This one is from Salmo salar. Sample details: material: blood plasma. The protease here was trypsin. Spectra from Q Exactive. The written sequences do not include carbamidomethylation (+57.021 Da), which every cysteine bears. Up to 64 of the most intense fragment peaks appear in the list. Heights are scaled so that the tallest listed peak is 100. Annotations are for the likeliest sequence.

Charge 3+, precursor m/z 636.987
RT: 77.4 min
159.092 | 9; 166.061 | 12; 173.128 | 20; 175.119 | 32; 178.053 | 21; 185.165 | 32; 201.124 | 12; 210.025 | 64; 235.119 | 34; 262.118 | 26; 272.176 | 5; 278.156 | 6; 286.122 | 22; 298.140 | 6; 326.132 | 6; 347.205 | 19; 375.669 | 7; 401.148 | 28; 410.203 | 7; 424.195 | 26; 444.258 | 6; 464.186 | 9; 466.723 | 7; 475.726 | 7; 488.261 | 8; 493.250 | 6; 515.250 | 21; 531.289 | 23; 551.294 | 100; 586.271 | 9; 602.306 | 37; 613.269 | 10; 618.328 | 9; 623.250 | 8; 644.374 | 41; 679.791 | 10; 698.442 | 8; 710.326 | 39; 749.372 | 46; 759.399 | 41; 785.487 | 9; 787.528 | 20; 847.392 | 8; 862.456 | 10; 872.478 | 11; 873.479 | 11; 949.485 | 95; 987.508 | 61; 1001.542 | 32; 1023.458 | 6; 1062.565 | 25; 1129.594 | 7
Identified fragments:
m/z 175.12: y1
m/z 488.26: y5
m/z 602.31: y6
m/z 749.37: y7
m/z 862.46: y8
m/z 949.49: y9
m/z 1062.57: y10
m/z 235.12: b2
m/z 464.19: b4
m/z 710.33: b6
m/z 847.39: b7
m/z 424.20: b7^2
m/z 515.25: b9-18^2
Plausible peptides:
1. PHNDVFHISIFNAAGNR | 99%
Mods: none | Molecular formula: C85H125N27O24 | Calculated monoisotopic mass: 1907.9391 Da | Intensity explained: 34% | Protein match: Complement C4 (LOC106573398, A0ABM3EVL7) | Residues: 155-171 | Protein's organism: Salmo salar | Precursor neutral mass: 1907.939 Da